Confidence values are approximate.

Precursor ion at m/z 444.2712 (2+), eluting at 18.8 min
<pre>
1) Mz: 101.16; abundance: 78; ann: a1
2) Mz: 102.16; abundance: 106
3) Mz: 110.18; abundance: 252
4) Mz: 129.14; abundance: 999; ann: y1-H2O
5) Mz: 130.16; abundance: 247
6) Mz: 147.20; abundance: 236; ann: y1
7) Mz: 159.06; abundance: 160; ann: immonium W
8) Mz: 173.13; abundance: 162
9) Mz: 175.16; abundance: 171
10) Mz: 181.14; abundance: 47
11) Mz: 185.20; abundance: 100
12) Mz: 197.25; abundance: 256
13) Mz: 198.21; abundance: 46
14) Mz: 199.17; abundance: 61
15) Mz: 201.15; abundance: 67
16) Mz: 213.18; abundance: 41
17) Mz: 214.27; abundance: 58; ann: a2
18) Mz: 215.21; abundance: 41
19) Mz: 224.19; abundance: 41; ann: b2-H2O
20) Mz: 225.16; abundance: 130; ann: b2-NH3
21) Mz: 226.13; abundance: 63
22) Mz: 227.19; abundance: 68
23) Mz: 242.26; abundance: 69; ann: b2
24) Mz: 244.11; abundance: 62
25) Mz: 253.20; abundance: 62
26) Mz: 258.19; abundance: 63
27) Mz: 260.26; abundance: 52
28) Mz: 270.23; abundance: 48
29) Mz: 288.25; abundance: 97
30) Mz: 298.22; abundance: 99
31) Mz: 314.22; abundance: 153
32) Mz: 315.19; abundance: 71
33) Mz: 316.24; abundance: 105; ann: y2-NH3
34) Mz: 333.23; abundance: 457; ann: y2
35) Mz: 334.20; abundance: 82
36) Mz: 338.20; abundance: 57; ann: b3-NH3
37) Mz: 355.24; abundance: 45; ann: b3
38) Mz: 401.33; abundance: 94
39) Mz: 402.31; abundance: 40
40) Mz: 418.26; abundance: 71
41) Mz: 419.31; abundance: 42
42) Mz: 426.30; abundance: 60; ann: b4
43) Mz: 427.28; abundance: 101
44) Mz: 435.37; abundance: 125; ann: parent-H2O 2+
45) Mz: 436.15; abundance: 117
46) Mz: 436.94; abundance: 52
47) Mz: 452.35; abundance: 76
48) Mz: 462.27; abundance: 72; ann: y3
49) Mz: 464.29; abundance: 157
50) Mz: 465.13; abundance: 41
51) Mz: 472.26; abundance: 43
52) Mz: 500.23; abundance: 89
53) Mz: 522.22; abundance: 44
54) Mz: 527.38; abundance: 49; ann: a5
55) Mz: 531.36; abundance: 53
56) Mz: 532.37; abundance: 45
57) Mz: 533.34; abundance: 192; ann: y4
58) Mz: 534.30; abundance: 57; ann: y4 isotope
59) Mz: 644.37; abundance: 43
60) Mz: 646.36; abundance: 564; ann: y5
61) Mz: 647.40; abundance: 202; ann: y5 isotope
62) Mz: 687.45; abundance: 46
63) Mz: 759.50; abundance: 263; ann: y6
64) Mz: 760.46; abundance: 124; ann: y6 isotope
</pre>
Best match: KILAEWK [0.99]
Modified residues: none
Formula: C43H70N10O10
Calculated monoisotopic mass: 886.5276 Da
Explained intensity: 53%
Bonds covered: 6 of 6
Neutral mass: 886.528 Da
Order taken from the database: none

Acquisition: Sample organism: Homo sapiens. The sample: material: skeletal muscle biopsy; clinical group: healthy (no neuromuscular disorder); extract: whole tissue protein lysate, tryptic digest. Proteins were digested with trypsin. Acquisition: HCD on Orbitrap Fusion Lumos. The fragment scans are low resolution (about ±0.5 m/z).